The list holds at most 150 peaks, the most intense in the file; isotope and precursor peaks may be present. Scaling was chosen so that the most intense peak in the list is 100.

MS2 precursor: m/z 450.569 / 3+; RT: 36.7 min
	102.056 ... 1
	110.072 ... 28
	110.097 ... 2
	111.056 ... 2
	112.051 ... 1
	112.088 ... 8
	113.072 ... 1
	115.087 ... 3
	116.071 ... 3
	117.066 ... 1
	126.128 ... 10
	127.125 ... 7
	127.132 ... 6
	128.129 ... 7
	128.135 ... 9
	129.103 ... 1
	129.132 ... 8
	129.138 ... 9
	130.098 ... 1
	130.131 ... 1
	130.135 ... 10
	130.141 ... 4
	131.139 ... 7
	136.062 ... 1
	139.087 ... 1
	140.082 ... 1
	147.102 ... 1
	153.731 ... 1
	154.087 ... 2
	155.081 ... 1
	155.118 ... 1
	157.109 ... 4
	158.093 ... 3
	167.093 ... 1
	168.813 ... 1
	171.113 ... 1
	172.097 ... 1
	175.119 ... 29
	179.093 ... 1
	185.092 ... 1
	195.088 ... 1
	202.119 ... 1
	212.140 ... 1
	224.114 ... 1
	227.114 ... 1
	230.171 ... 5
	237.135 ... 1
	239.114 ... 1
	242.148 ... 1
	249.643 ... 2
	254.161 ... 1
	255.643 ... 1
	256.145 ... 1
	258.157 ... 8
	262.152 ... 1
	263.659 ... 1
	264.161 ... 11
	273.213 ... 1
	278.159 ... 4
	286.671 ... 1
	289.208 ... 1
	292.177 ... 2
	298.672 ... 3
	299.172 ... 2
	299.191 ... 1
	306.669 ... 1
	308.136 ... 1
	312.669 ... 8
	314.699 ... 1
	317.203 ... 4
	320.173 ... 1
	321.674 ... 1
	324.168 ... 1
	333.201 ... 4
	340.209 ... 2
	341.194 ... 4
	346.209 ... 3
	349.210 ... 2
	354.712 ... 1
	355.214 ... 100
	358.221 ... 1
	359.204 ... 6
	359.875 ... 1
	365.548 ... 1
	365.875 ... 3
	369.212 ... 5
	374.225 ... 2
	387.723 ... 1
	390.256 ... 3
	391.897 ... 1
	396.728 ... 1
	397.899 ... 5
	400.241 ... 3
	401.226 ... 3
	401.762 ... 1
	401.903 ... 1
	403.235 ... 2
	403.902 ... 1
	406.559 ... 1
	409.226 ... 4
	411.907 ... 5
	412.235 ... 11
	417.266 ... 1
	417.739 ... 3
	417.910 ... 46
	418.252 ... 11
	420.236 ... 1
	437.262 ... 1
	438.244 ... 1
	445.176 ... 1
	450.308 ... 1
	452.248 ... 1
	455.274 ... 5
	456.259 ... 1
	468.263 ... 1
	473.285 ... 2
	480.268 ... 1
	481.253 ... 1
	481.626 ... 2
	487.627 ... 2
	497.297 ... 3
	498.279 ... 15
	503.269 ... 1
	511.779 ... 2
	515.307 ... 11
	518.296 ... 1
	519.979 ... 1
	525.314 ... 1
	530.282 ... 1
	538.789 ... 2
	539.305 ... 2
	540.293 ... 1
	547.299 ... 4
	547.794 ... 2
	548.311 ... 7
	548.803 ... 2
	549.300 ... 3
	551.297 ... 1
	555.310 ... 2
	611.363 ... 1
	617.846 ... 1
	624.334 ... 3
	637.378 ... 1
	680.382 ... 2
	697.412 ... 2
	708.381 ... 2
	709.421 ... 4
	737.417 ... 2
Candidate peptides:
1) (tmt)-STHS(ph)LPSRR, probability 98%
Calculated mass: 1348.6816 Da
Matched intensity: 54%
Bonds covered: 6 of 8
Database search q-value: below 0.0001
Protein match: Protein transport protein Sec16A (Sec16a, E9QAT4)
Precursor neutral mass: 1348.685 Da
Order not fixed by the main ion series: P6-R8
Assignments: imm H 110.072, imm R-NH3 112.088, reporter 126.128, reporter 127.125, reporter 127.132, reporter 128.129, reporter 128.135, reporter 129.132, reporter 129.138, reporter 130.131, reporter 130.135, reporter 130.141, reporter 131.139, y1-H2O 157.109, y1-NH3 158.093, y1 175.119, internal-PS 185.092, intact tag 230.171, internal-TH 239.114, y4-NH3(2+) 249.643, y4(2+) 258.157, b3(2+) 278.159, a1 289.208, b4-H3PO4(2+) 312.669, y5(2+) 314.699, b1 317.203, internal-PSR 341.194, y6-H3PO4(2+) 349.210, b5-H3PO4(2+) 369.212, a2 390.256, b2-H2O 400.241, y3-NH3 401.226, b6-H3PO4(2+) 417.739, p-H3PO4(3+) 417.910, b2 418.252, y8-H3PO4(2+) 468.263, y4-H2O 497.297, y4-NH3 498.279, y4 515.307, b8-H3PO4(2+) 539.305, b3 555.310, y5-NH3 611.363, b4-H3PO4 624.334, y6-H3PO4 697.412, b5-H3PO4 737.417

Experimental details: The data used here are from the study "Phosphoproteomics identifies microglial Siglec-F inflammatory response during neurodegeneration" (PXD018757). The sample under study is from Mus musculus. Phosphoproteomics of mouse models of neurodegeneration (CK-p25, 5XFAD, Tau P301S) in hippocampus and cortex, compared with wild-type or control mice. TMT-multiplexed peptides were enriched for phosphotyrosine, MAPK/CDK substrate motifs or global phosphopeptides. Sample details: method: TMT labelled, phosphopeptide enrichment, LC-MS/MS. The protease here was trypsin. Frag. method: HCD.